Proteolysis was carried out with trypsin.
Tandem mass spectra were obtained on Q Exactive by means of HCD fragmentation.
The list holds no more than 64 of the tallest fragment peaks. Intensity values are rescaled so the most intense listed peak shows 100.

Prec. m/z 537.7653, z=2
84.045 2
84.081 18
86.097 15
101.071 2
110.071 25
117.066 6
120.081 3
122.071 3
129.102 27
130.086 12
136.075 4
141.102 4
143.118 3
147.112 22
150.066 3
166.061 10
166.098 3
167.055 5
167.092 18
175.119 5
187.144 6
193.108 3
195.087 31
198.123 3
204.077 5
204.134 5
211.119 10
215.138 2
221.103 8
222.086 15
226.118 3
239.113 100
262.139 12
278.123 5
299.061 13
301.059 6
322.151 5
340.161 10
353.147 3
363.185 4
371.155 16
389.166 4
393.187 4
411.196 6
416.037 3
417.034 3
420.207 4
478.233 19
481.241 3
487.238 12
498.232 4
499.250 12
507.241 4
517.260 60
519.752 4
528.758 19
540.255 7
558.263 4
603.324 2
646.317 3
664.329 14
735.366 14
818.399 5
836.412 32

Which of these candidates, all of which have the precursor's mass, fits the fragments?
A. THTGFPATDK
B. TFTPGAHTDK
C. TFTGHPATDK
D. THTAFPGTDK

D
Counting the matched b and y ions gives 8 for A, 4 for B, 4 for C and 13 for D.

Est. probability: 0.99
Fragment assignments: 239.113 (b2); 517.260 (y5); 836.412 (y8); 129.102 (y1-H2O); 110.071 (Imm-H); 147.112 (y1); 528.758 (prec-H2O 2+); 478.233 (y9-H2O 2+); 84.081 (Imm-K-NH3); 371.155 (PGTD internal); 735.366 (y7); 664.329 (y6); 262.139 (y2); 130.086 (y1-NH3); 499.250 (y5-H2O); 487.238 (y9 2+); 211.119 (a2); 340.161 (b3); 221.103 (b2-H2O); 540.255 (b5-H2O); 411.196 (b4); 322.151 (b3-H2O); 818.399 (y8-H2O); 558.263 (b5); 393.187 (b4-H2O); 420.207 (y4); 363.185 (y3); 120.081 (Imm-F); 646.317 (y6-H2O)